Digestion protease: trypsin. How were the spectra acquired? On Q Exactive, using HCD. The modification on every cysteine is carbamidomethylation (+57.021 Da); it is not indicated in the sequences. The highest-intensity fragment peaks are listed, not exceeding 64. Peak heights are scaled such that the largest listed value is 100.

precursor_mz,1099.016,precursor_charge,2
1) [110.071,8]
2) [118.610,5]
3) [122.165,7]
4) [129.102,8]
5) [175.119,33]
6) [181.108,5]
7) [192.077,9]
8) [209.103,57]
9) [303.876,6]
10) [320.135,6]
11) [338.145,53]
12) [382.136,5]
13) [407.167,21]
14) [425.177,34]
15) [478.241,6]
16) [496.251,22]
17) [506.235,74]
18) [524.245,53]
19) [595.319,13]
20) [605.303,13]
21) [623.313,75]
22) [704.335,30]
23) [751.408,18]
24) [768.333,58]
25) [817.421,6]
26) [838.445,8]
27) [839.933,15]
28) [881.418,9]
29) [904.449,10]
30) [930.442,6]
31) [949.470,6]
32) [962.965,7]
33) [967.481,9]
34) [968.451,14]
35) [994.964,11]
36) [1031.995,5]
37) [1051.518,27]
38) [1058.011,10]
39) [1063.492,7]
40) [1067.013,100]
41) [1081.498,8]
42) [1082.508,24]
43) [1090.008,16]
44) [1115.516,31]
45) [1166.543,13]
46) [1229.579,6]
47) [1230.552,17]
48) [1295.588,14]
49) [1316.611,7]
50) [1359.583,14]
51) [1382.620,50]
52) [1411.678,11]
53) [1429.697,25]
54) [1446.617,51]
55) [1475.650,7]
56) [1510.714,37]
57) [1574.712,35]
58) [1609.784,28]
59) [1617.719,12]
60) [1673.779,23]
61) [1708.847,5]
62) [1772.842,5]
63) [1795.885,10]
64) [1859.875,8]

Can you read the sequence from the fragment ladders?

The precursor's neutral mass is 2196.017 Da, given m/z 1099.016 and charge 2+.

y ladder, starting at 19.018 for water plus a proton, read from the C-terminus:
y1 175.119: +156.101 = R
y ion 768.333: +593.214 = a gap of unknown composition
y ion 881.418: +113.085 = L/I
y ion 968.451: +87.033 = S
y ion 1115.516: +147.065 = F
y ion 1230.552: +115.036 = D
y ion 1359.583: +129.031 = E
y ion 1446.617: +87.034 = S
y ion 1574.712: +128.095 = K
y ion 1673.779: +99.067 = V
y ion 1772.842: +99.063 = V
y ion 1859.875: +87.033 = S
MH+ minus the last y ion: 337.15 = a gap of unknown composition

The b series goes from the N-terminus, and its starting value is a proton (1.007):
b2 209.103: +208.096 = possibly A + H
b3 338.145: +129.042 = E
b4 425.177: +87.032 = S
b5 524.245: +99.068 = V
b6 623.313: +99.068 = V
b7 751.408: +128.095 = K
b8 838.445: +87.037 = S
b9 967.481: +129.036 = E
b10 1082.508: +115.027 = D
b11 1229.579: +147.071 = F
b12 1316.611: +87.032 = S
b13 1429.697: +113.086 = L/I

Partial sequence: (208.096 Da)ESVVKSEDFSL(593.214 Da)R. L is written for L/I.

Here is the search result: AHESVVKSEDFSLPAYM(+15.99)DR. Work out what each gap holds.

- AH: calculated 208.096, observed 208.096
- PAYM(+15.99)D: calculated 593.216, observed 593.214
Whole peptide: calculated 2196.016 Da, measured 2196.017.

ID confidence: high
Peak annotations:
1067.01: parent-CH4SO++
623.31: b6
506.24: b5-H2O
768.33: y6
209.10: b2
524.25: b5
338.15: b3
1446.62: y12
1382.62: y12-CH4SO
1510.71: y13-CH4SO
1574.71: y13
425.18: b4
175.12: y1
1115.52: y9
704.34: y6-CH4SO
1609.78: y14-CH4SO
1051.52: y9-CH4SO
1429.70: b13
1082.51: b10
1673.78: y14
496.25: a5
407.17: b4-H2O
751.41: b7
1230.55: y10
1090.01: parent-H2O++
1295.59: y11-CH4SO
968.45: y8
1359.58: y11
595.32: a6
605.30: b6-H2O
1166.54: y10-CH4SO
1411.68: b13-H2O
994.96: y17++
904.45: y8-CH4SO
1795.89: y16-CH4SO
881.42: y7
967.48: b9
1859.88: y16
110.07: immonium H
838.45: b8
1316.61: b12
1063.49: y18++
962.97: y17-CH4SO++
1229.58: b11
930.44: y16++
817.42: y7-CH4SO
949.47: b9-H2O
320.14: b3-H2O
1772.84: y15
181.11: a2
1708.85: y15-CH4SO